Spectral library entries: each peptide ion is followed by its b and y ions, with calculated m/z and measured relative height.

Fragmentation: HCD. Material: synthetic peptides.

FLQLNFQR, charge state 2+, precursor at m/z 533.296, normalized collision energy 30
918.516 / 11 y7
805.432 / 100 y6
677.373 / 63 y5
564.289 / 35 y4
502.302 / 1 b4
459.761 / 3 y7(2+)
450.246 / 11 y3
403.219 / 5 y6(2+)
389.218 / 14 b3
303.178 / 7 y2
282.648 / 1 y4(2+)
261.160 / 19 b2
175.119 / 8 y1

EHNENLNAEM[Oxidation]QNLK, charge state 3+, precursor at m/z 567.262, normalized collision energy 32
963.456 / 25 y8
851.364 / 16 b7
849.413 / 61 y7
778.376 / 61 y6
737.321 / 52 b6
649.334 / 73 y5
624.237 / 100 b5
510.194 / 32 b4
502.298 / 14 y4
381.152 / 30 b3
374.240 / 36 y3
312.622 / 7 b5(2+)
267.109 / 39 b2
260.197 / 14 y2
147.113 / 59 y1

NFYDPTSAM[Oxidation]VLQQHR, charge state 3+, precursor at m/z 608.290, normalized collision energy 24
1085.552 / 2 y9
998.520 / 2 y8
927.483 / 3 y7
854.909 / 3 y14(2+)
781.375 / 95 y13(2+)
780.448 / 4 y6
699.843 / 48 y12(2+)
681.379 / 6 y5
642.330 / 100 y11(2+)
593.803 / 3 y10(2+)
568.295 / 7 y4
543.280 / 4 y9(2+)
540.209 / 3 b4
499.764 / 2 y8(2+)
440.236 / 4 y3
425.182 / 11 b3
312.178 / 4 y2
262.119 / 31 b2
175.119 / 4 y1

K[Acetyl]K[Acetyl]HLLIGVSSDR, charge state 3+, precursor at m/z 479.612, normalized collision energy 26
973.619 / 1 b8
874.551 / 13 b7
846.468 / 2 y8
817.529 / 8 b6
733.384 / 31 y7
704.445 / 54 b5
620.300 / 100 y6
591.361 / 37 b4
563.278 / 16 y5
548.809 / 1 y10(2+)
530.829 / 1 b9(2+)
487.313 / 2 b8(2+)
478.277 / 18 b3
464.210 / 56 y4
437.779 / 12 b7(2+)
409.268 / 6 b6(2+)
377.178 / 9 y3
367.196 / 5 y7(2+)
352.726 / 26 b5(2+)
341.218 / 2 b2
296.184 / 10 b4(2+)
290.146 / 1 y2
282.143 / 3 y5(2+)
232.609 / 2 y4(2+)
175.119 / 6 y1
171.113 / 2 b2(2+)

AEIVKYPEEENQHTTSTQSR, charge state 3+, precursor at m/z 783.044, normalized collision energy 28
1017.480 / 21 y17(2+)
967.946 / 43 y16(2+)
917.444 / 14 y8
903.898 / 86 y15(2+)
822.366 / 100 y14(2+)
784.373 / 7 b13(2+)
780.385 / 21 y7
773.840 / 14 y13(2+)
704.398 / 21 b6
679.337 / 14 y6
459.225 / 7 y8(2+)
413.239 / 21 b4
314.171 / 43 b3
201.087 / 14 b2

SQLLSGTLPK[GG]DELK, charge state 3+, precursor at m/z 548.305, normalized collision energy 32
1201.642 / 15 y10
1114.610 / 6 y9
1057.589 / 3 y8
956.541 / 9 y7
843.457 / 100 y6
746.404 / 8 y5
687.367 / 4 b7
657.867 / 1 y11(2+)
601.325 / 3 y10(2+)
586.320 / 2 b6
529.298 / 2 b5
504.266 / 6 y4
478.774 / 5 y7(2+)
442.266 / 4 b4
422.232 / 41 y6(2+)
389.239 / 2 y3
329.182 / 15 b3
260.197 / 8 y2
216.098 / 40 b2
147.113 / 7 y1

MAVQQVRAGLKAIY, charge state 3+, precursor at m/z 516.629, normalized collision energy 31
1246.727 / 2 y11
1118.668 / 5 y10
1054.583 / 1 b10
990.609 / 2 y9
891.541 / 3 y8
735.440 / 2 y7
708.920 / 77 y13(2+)
683.903 / 2 b13(2+)
673.401 / 81 y12(2+)
664.403 / 2 y6
627.361 / 9 b12(2+)
623.867 / 59 y11(2+)
607.381 / 1 y5
559.838 / 26 y10(2+)
495.808 / 9 y9(2+)
494.297 / 7 y4
446.274 / 8 y8(2+)
430.212 / 2 b4
366.202 / 3 y3
302.153 / 14 b3
295.165 / 21 y2
203.085 / 100 b2
182.081 / 30 y1

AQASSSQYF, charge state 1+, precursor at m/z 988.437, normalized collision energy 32
823.358 / 13 b8
789.341 / 4 y7
660.295 / 14 b7
631.272 / 4 y5
544.240 / 3 y4
532.236 / 19 b6
457.208 / 10 y3
445.204 / 11 b5
358.172 / 28 b4
329.150 / 40 y2
271.140 / 67 b3
200.103 / 100 b2
166.086 / 26 y1

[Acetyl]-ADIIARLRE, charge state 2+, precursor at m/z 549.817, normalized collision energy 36
795.472 / 1 b7
757.468 / 2 y6
682.388 / 3 b6
644.384 / 3 y5
493.293 / 7 y8(2+)
476.290 / 16 b8(2+)
455.250 / 5 b4
435.780 / 100 y7(2+)
417.246 / 6 y3
379.238 / 4 y6(2+)
342.166 / 26 b3
322.696 / 2 y5(2+)
304.162 / 2 y2
287.177 / 1 y4(2+)
229.082 / 11 b2
148.060 / 1 y1